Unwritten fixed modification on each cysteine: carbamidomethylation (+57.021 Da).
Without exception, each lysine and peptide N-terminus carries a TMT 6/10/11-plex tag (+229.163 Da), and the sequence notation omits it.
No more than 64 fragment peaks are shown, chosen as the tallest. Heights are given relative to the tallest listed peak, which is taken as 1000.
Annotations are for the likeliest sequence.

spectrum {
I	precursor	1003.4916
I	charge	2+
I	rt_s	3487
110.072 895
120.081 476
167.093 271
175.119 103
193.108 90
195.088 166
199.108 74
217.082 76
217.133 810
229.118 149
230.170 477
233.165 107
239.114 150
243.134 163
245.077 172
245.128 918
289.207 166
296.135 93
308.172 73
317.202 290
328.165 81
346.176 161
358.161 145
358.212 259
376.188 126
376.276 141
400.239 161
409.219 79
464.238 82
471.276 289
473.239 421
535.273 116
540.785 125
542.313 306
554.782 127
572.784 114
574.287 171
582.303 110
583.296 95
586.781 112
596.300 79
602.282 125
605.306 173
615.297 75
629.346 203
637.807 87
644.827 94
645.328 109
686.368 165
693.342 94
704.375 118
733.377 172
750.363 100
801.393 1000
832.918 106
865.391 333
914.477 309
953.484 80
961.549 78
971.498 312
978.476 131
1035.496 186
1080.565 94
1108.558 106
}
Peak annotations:
733.377  y_6
317.202  b_1 +S
464.238  b_2 +M[Oxidation]
535.273  b_3 +A
693.342  b_5 +AS
750.363  b_6 +G
865.391  b_7 +N[Deamidated]
978.476  b_8 +L
1035.496  b_9 +G
586.781  b_10 2+ +H
243.134  y_2-H2O
358.161  y_3-H2O
400.239  b_2-CH4SO
471.276  b_3-CH4SO
542.313  b_4-CH4SO
629.346  b_5-CH4SO
686.368  b_6-CH4SO
801.393  b_7-CH4SO
914.477  b_8-CH4SO
971.498  b_9-CH4SO
1108.558  b_10-CH4SO
289.207  a_1
296.135  int. GHT
308.172  int. LGH
328.165  int. TPF-H2O
346.176  int. TPF
358.212  int. PFL
376.188  int. FLD
409.219  int. LGHT
473.239  int. PFLD
602.282  int. PFLDE
110.072  imm. H
120.081  imm. F
230.170  cleaved tag
Best hit: SM[Oxidation]AASGN[Deamidated]LGHTPFLDEL
P(correct): 99%
Error: +1.0 ppm; Bonds covered: 10 of 16; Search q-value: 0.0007; Taxon: Mus musculus; Observed mass: 2004.969 Da; Residues whose order the peaks leave open: A4-S5, P12-L17

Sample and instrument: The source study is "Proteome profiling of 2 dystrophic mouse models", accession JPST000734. The sample derives from Mus musculus. Sample conditions: strain: C57BL/6 background; material: tibialis anterior muscle; health: mixed: healthy and Duchenne muscular dystrophy models; time: 16 weeks of age; multiplexed genotypes: wild type, mdx, mdx52 (3 mice each); fraction: IEF fraction 12. Digestion protease: trypsin. Fragmentation by HCD; spectra measured on Q Exactive.